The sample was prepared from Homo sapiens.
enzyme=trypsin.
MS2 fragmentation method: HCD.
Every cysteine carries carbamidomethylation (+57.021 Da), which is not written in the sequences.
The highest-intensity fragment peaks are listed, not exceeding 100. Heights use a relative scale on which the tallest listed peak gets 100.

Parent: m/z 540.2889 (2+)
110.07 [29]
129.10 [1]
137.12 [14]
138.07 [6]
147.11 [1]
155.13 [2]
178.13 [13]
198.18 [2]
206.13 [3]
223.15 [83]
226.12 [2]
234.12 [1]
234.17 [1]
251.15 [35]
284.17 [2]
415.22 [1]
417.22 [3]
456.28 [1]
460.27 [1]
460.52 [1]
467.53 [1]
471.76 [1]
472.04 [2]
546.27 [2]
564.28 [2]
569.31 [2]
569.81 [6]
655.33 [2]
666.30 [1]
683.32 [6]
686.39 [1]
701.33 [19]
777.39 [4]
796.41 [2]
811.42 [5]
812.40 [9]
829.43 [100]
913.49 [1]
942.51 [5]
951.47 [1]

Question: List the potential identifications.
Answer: HIPYREHK - 0.98

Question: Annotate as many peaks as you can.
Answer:
| m/z | ion |
|---|---|
| 147.11 | y1 |
| 284.17 | y2 |
| 569.31 | y4 |
| 829.43 | y6 |
| 415.22 | y6(2+) |
| 942.51 | y7 |
| 471.76 | y7(2+) |
| 251.15 | b2 |
| 796.41 | b6 |
| 129.10 | y1-18 |
| 811.42 | y6-18 |
| 812.40 | y6-17 |
| 223.15 | a2 |
| 417.22 | internal-PYR |
| 546.27 | internal-PYRE |
| 683.32 | internal-PYREH |
| 110.07 | immonium H |